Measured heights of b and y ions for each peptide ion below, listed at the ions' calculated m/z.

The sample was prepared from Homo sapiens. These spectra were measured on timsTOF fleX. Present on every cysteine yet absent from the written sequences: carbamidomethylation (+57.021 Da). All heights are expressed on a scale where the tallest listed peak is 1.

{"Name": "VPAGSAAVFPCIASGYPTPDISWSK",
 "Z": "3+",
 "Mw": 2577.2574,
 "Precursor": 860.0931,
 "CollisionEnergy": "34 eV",
 "ms2": [[832.42, 0.39, "y7"], [841.40, 0.50, "y15++"], [897.48, 0.36, "b10"], [933.47, 0.36, "y8"], [963.46, 0.21, "y17++"], [1030.52, 1.00, "y9"], [1057.51, 0.30, "b11"], [1170.60, 0.52, "b12"], [1193.58, 0.46, "y10"]]}

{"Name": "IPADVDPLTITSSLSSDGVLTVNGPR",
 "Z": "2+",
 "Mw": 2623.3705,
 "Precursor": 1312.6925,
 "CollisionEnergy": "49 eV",
 "ms2": [[912.53, 1.00, "y9"], [922.49, 0.84, "b9"], [1027.55, 0.26, "y10"], [1035.57, 0.26, "b10"], [1114.59, 0.97, "y11"], [1136.62, 0.71, "b11"], [1314.70, 0.32, "y13"]]}

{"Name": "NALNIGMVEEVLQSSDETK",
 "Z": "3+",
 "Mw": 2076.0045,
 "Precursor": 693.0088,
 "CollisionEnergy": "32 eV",
 "ms2": [[682.33, 0.31, "y12++"], [776.36, 1.00, "y14++"], [794.35, 0.16, "y7"], [907.44, 0.97, "y8"], [942.47, 0.54, "b9"], [1006.51, 0.19, "y9"], [1071.51, 0.74, "b10"], [1135.55, 0.53, "y10"]]}

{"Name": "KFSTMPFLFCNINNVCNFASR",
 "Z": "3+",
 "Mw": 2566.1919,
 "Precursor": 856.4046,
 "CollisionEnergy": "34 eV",
 "ms2": [[595.29, 0.10, "b5"], [630.30, 0.61, "b10++"], [800.89, 0.22, "b13++"], [839.41, 0.55, "b7"], [853.40, 0.45, "y7"], [857.91, 0.39, "b14++"], [864.90, 0.38, "y14++"], [907.44, 0.51, "b15++"], [952.50, 0.75, "b8"], [967.44, 0.23, "y8"], [986.96, 0.60, "y16++"], [987.46, 1.00, "b16++"], [1052.48, 0.27, "y17++"], [1081.48, 0.27, "y9"], [1099.56, 0.10, "b9"], [1118.01, 0.52, "b18++"], [1153.53, 0.11, "b19++"]]}

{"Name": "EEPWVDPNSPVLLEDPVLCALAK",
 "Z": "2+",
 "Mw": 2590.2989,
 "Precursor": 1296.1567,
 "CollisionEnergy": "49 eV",
 "ms2": [[871.51, 1.00, "y8"], [967.42, 0.92, "b8"], [986.53, 0.78, "y9"], [1054.45, 1.00, "b9"], [1115.58, 0.72, "y10"], [1363.65, 0.83, "b12"]]}

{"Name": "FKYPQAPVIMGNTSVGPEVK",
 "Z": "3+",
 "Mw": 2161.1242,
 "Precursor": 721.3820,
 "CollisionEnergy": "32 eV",
 "ms2": [[715.40, 0.33, "y7"], [817.42, 0.59, "b15++"], [832.44, 0.83, "b7"], [930.49, 0.55, "y9"], [931.50, 1.00, "b8"], [943.99, 0.59, "y18++"], [987.51, 0.66, "y10"], [1044.59, 0.50, "b9"], [1118.55, 0.17, "y11"]]}